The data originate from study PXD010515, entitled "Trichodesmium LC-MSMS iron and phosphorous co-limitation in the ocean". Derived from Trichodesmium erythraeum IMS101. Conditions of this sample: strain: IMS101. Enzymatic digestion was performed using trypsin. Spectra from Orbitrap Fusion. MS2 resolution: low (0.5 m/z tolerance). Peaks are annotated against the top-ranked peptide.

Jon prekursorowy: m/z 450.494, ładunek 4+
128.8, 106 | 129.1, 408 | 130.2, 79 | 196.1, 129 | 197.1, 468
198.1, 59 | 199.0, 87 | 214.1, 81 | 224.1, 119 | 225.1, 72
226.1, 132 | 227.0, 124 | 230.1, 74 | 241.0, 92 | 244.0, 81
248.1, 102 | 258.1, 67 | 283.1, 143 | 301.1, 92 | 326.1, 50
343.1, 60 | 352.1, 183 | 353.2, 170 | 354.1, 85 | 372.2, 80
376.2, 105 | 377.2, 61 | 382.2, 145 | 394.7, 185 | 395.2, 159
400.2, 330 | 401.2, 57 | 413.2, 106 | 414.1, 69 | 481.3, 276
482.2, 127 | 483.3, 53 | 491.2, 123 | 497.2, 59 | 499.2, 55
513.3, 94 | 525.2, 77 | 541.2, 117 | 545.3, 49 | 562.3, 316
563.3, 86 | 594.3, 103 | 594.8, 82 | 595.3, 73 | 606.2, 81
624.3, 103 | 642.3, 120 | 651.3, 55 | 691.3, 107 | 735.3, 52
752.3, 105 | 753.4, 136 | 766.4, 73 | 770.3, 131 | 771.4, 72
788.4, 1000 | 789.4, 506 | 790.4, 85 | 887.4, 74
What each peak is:
248.1 y2
376.2 y3
491.2 y4
562.3 y5
691.3 y6
788.4 y7
394.7 y7^2
887.4 y8
594.8 y11^2
499.2 b4
129.1 y1-H2O
230.1 y2-H2O
545.3 y5-NH3
224.1 b2-H2O
352.1 b3-H2O
481.3 b4-H2O
766.4 b7-H2O
497.2 b9-H2O^2
214.1 a2
770.3 y7-H2O or y14-H2O^2
563.3 y5 13C
789.4 y7 13C
Top hit: QIQELGDKVPEADKTK
Estimated probability: 0.99
PTMs: none
Formula: C77H131N21O28
Matched intensity: 48%
Neutral mass: 1797.947 Da
Order not fixed by the main ion series: Q1-E4, G6-K8, T15-K16